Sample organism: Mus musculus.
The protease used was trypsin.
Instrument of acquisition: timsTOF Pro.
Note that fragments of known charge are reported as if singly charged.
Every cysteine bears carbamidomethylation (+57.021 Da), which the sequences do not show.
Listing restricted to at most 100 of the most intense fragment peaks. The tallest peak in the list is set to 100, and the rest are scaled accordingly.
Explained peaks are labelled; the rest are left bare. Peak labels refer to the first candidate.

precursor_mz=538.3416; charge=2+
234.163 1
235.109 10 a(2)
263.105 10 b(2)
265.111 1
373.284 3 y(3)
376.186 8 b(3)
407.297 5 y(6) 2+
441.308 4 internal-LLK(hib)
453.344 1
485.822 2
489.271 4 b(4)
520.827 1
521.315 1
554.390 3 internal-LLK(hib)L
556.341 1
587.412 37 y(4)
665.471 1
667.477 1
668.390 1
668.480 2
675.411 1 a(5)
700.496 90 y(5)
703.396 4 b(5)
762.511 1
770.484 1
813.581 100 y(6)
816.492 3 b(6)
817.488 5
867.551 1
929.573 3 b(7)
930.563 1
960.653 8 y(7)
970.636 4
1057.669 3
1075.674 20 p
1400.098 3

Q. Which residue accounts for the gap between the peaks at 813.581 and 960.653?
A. The observed gap, 147.072, agrees with the residue mass of phenylalanine (F), 147.068.

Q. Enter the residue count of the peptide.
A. Length: 8 residues.

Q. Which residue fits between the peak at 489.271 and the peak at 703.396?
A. A difference of 214.125 is observed; it matches lysine (K) with hydroxyisobutyrylation, residue mass 214.132.

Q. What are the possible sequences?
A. DFLLK(hib)LLK
Est. probability: 90%